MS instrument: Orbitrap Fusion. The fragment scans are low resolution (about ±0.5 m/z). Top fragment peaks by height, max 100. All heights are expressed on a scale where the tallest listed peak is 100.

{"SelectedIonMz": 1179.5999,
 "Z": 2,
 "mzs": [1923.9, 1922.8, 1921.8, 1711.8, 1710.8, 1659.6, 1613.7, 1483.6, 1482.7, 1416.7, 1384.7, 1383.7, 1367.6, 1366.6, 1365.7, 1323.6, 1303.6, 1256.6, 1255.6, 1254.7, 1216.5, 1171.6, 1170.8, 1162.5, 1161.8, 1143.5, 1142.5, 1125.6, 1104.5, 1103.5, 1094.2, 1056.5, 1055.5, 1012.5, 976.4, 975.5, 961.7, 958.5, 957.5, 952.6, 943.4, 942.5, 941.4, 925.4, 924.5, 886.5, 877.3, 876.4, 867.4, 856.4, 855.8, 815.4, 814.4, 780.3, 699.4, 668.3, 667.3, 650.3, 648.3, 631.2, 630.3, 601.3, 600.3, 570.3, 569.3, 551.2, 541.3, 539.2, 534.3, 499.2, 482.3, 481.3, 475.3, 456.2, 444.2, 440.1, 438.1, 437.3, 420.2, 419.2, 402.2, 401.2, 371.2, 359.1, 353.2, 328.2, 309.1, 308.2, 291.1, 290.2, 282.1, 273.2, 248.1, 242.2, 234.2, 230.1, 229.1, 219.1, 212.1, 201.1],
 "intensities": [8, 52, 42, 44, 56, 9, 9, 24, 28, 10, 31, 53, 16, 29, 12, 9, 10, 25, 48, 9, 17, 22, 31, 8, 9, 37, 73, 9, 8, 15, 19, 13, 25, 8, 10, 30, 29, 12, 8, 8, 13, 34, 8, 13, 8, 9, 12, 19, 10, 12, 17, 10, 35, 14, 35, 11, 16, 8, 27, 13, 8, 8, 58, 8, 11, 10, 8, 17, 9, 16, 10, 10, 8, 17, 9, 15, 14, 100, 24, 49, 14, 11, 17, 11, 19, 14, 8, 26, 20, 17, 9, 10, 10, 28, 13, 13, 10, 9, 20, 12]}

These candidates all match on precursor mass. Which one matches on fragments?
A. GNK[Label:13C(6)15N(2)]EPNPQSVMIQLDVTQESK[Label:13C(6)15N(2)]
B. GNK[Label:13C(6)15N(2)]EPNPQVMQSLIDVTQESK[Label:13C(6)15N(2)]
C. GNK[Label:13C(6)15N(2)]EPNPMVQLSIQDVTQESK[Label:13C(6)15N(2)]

Option C.

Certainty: near certain
Interpreted peaks:
y2 +SK[Label:13C(6)15N(2)] 242.2
y3 +E 371.2
y4 +Q 499.2
y5 +T 600.3
y6 +V 699.4
y7 +D 814.4
y8 +Q 942.5
y9 +I 1055.5
y10 +S 1142.5
y11 +L 1255.6
y12 +Q 1383.7
y13 +V 1482.7
y14 +M 1613.7
y15 +P 1710.8
y17 +PN 1921.8
y17^2 961.7
y19^2 +K[Label:13C(6)15N(2)]E 1094.2
b3 +GNK[Label:13C(6)15N(2)] 308.2
b4 +E 437.3
b5 +P 534.3
b6 +N 648.3
b8 +PM 876.4
b9 +V 975.5
b10 +Q 1103.5
b11 +L 1216.5
b12 +S 1303.6
b13 +I 1416.7
y3-H2O 353.2
y4-NH3 482.3
y8-H2O 924.5
y8-NH3 925.4
y10-NH3 1125.6
y12-H2O 1365.7
y17-H2O^2 952.6
b3-H2O 290.2
b3-NH3 291.1
b4-H2O 419.2
b6-H2O 630.3
b6-NH3 631.2
b9-H2O 957.5
b9-NH3 958.5
parent-H2O^2 1170.8
b4 M+1 438.1
y5 M+1 601.3
y7 M+1 815.4
b8 M+1 877.3
y8 M+1 943.4
b9 M+1 976.4
y9 M+1 1056.5
b10 M+1 1104.5
y10 M+1 1143.5
y11 M+1 1256.6
y12 M+1 1384.7
y13 M+1 1483.6
y15 M+1 1711.8
y17 M+1 1922.8